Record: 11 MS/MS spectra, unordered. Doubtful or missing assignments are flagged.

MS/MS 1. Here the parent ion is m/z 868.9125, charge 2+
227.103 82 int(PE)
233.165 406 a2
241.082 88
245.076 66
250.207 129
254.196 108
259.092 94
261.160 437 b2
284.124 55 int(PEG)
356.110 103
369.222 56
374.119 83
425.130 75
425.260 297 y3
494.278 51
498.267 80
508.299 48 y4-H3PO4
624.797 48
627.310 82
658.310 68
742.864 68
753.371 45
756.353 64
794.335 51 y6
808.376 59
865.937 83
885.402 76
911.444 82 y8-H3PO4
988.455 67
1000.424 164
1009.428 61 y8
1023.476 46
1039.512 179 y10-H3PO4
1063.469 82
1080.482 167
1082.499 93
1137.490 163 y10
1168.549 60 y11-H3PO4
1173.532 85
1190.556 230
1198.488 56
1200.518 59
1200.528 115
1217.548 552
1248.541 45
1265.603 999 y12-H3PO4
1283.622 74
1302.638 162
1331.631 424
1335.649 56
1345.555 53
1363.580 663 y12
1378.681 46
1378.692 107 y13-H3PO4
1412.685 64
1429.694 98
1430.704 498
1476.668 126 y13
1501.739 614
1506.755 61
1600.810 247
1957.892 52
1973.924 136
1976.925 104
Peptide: FILPEGASQGMT(ph)PFR(+6)
Chance of being right: 99%
Other possibilities: n/a
Modifications: phosphorylation on T12 and a heavy SILAC label on R15
Monoisotopic mass: 1735.8100 Da
Intensity explained: 39%
Source protein: Microtubule-actin cross-linking factor 1, isoforms 6/7 (MACF1, O94854)

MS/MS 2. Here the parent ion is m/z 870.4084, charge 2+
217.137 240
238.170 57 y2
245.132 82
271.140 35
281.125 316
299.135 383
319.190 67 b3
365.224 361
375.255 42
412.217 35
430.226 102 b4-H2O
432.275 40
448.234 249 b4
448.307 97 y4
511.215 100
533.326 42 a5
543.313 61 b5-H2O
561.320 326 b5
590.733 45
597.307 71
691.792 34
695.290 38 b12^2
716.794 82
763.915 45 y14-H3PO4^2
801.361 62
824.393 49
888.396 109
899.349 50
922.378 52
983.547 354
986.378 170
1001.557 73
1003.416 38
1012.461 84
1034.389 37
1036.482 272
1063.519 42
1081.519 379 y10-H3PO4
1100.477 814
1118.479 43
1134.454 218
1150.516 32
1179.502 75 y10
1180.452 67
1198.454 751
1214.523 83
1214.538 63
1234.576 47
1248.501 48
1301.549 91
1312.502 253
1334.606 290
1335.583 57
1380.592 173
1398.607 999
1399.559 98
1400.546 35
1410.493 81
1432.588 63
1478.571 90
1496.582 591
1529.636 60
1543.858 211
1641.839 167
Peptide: DAK(+4)EIPS(ph)ATQS(ph)PISK(+4)
Chance of being right: 35%
Other possibilities: DAK(+4)EIPSAT(ph)QS(ph)PISK(+4), 15%; DAK(+4)EIPS(ph)AT(ph)QSPISK(+4), 15%

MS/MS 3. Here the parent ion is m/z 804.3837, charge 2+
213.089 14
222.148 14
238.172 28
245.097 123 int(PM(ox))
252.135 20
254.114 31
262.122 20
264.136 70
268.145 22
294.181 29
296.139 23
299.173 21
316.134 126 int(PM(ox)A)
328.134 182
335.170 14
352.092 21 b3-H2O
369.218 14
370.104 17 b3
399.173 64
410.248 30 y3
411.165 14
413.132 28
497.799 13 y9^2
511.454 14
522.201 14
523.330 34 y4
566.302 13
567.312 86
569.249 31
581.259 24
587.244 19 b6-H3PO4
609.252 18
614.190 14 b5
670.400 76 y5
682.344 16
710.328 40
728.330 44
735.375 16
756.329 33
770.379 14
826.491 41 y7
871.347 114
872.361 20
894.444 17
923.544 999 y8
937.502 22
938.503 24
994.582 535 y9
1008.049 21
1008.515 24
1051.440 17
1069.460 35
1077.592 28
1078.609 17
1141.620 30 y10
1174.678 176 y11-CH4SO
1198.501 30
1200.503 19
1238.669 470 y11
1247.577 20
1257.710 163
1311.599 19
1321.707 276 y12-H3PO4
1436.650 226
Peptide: STT(ph)PM(ox)APGVFLTQR(+6)
Chance of being right: 55%
Other possibilities: S(ph)TTPM(ox)APGVFLTQR(+6), 35%; ST(ph)TPM(ox)APGVFLTQR(+6), 5%
Source protein: Histone lysine demethylase PHF8 (PHF8, Q9UPP1)

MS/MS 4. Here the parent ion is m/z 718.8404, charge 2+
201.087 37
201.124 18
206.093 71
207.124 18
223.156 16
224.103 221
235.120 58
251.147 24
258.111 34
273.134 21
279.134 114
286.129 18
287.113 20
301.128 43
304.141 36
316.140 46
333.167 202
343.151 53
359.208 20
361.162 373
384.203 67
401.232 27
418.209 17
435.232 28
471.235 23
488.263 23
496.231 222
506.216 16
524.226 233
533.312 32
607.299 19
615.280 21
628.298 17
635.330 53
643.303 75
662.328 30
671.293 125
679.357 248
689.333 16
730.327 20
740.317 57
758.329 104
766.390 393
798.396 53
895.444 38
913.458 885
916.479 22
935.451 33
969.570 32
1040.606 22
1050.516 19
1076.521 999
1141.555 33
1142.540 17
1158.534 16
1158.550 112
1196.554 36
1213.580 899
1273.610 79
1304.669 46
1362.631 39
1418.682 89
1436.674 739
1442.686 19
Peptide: no reliable match

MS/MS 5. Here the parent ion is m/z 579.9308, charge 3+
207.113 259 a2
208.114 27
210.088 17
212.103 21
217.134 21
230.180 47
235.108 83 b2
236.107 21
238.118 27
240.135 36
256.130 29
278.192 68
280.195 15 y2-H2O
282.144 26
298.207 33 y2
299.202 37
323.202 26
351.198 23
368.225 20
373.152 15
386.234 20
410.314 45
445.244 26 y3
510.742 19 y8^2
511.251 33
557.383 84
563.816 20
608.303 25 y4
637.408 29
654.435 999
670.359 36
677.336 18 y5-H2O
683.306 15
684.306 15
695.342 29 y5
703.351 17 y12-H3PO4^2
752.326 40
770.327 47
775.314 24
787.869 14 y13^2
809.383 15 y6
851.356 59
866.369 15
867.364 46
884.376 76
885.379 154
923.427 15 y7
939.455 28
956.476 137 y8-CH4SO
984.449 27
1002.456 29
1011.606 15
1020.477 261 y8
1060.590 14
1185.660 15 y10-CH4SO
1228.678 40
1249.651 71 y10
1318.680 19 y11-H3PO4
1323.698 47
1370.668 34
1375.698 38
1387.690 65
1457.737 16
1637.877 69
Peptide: YASS(ph)PK(+4)PNNSYM(ox)FK(+4)
Chance of being right: 75%
Other possibilities: YAS(ph)SPK(+4)PNNSYM(ox)FK(+4), 20%
Source protein: Glucocorticoid-induced transcript 1 protein (GLCCI1, Q86VQ1)

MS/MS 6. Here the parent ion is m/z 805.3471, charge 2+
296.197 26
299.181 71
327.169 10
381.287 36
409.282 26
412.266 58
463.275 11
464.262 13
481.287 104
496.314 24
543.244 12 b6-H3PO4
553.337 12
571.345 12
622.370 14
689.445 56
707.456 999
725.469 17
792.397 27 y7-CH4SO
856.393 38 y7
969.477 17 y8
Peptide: S(ph)ESSGILPNTTDM(ox)R(+6)
Chance of being right: 25%
Other possibilities: SESS(ph)GILPNTTDM(ox)R(+6), 20%; SES(ph)SGILPNTTDM(ox)R(+6), 15%

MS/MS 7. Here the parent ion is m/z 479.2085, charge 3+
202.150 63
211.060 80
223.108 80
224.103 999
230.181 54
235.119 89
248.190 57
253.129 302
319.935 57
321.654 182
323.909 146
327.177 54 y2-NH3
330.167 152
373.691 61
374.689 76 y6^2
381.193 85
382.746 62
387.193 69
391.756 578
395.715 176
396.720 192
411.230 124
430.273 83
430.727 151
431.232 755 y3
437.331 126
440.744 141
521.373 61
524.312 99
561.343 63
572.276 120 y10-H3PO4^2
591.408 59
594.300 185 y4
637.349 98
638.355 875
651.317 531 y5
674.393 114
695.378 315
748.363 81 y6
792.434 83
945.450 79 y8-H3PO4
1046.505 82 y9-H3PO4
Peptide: GHPTQS(ph)PGYSYR(+6)
Chance of being right: 90%
Other possibilities: GHPT(ph)QSPGYSYR(+6), 10%
Modifications: phosphorylation on S6 and a heavy SILAC label on R12
Monoisotopic mass: 1434.6025 Da
Intensity explained: 25%
Source protein: Histone-lysine N-methyltransferase SETD5 (SETD5, Q9C0A6)

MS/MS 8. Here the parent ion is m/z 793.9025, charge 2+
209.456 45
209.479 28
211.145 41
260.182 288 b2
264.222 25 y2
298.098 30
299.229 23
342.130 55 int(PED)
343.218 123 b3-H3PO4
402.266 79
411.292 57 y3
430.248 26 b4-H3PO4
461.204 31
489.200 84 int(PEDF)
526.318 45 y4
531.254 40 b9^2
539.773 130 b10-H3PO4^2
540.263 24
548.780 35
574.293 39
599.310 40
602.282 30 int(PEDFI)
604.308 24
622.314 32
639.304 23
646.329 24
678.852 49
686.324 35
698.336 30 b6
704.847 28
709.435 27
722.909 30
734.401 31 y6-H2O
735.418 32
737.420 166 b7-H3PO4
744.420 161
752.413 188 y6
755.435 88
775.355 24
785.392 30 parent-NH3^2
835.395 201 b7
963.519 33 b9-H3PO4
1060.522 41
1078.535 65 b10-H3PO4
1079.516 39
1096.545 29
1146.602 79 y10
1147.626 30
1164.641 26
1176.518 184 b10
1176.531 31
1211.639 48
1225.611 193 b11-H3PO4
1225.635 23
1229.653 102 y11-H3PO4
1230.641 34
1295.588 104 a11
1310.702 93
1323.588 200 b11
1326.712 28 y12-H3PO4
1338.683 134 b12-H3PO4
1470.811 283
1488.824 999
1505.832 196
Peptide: R(+6)PT(ph)SGLHPEDFIK(+4)
Chance of being right: 95%
Other possibilities: R(+6)PTS(ph)GLHPEDFIK(+4), 5%
Modifications: a heavy SILAC label on R1, phosphorylation on T3 and a SILAC label on K13
Monoisotopic mass: 1585.7899 Da
Intensity explained: 48%
Source protein: Breast cancer type 1 susceptibility protein (BRCA1, P38398)

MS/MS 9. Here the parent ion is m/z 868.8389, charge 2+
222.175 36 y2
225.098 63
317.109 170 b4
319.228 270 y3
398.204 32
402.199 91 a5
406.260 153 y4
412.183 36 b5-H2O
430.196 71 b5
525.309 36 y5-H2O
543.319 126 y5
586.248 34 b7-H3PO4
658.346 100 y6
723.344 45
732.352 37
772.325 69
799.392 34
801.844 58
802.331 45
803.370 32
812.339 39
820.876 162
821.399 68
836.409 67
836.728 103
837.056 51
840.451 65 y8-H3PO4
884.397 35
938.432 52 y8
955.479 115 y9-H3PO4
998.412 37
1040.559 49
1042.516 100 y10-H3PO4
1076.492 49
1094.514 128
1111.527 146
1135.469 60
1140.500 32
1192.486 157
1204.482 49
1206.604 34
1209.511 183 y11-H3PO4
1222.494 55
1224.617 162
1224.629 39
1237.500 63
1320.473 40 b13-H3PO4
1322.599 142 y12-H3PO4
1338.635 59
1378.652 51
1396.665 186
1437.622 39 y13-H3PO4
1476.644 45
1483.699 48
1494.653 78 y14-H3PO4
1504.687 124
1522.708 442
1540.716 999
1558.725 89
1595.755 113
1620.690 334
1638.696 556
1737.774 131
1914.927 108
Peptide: GSGDIS(ph)SDS(ph)IDHSPAK(+4)
Chance of being right: 98%
Other possibilities: n/a
Modifications: phosphorylation on S6, phosphorylation on S9 and a SILAC label on K16
Monoisotopic mass: 1735.6641 Da
Intensity explained: 27%
Source protein: Histone-lysine N-methyltransferase SUV39H2 (SUV39H2, Q9H5I1)

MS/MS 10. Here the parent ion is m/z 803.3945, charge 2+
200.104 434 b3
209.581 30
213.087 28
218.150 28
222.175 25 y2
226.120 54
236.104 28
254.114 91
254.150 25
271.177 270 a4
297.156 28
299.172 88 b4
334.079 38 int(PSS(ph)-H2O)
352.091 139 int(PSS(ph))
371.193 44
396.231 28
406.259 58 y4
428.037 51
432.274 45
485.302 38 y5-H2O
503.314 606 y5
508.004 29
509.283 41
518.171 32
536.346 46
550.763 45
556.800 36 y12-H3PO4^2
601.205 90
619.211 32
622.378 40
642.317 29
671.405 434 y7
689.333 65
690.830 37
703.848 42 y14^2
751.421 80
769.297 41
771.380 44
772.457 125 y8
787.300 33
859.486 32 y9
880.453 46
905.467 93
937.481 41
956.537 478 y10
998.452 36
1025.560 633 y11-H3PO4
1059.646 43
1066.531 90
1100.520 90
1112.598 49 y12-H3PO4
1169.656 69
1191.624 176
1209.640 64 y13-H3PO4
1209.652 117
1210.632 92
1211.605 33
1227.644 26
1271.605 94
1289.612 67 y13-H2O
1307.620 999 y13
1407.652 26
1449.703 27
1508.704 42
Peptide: AGAVPSS(ph)PSTPAPPSAK(+4)
Chance of being right: 95%
Other possibilities: n/a
Modifications: phosphorylation on S7 and a SILAC label on K17
Monoisotopic mass: 1604.7749 Da
Intensity explained: 67%
Source protein: CLOCK-interacting pacemaker (CIPC, Q9C0C6)

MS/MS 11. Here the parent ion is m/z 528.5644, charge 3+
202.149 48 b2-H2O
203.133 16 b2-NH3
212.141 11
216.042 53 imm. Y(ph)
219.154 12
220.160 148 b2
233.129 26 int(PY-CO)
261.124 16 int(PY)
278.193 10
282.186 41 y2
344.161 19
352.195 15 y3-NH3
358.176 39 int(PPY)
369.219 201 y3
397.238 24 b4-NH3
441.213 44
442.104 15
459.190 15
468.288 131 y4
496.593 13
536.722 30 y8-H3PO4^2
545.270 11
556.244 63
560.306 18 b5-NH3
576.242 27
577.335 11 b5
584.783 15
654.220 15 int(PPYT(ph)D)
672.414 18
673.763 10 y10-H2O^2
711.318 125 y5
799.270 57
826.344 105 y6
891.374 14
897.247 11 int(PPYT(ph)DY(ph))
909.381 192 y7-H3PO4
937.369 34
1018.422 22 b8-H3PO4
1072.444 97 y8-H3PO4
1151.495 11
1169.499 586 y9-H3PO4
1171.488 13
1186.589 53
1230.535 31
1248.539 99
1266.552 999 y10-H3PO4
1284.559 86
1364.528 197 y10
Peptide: SK(+4)PPYT(ph)DY(ph)VSTR(+6)
Chance of being right: 99%
Other possibilities: n/a
Modifications: a SILAC label on K2, phosphorylation on T6, phosphorylation on Y8 and a heavy SILAC label on R12
Monoisotopic mass: 1582.6715 Da
Intensity explained: 83%
Source protein: Serine/threonine-protein kinase ICK (CILK1, Q9UPZ9)

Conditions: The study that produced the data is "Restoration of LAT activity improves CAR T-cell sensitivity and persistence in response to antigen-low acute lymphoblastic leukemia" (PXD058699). Source organism: Homo sapiens. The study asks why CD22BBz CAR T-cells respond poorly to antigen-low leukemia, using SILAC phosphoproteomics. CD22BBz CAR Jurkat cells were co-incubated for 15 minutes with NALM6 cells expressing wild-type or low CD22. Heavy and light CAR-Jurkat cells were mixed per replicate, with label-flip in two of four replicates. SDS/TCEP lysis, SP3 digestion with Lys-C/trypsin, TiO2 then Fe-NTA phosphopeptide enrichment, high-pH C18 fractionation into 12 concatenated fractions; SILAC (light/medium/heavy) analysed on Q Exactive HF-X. Digest: trypsin. Spectra from Q Exactive HF-X. Charge deconvolution was applied to those fragments whose charge was readable.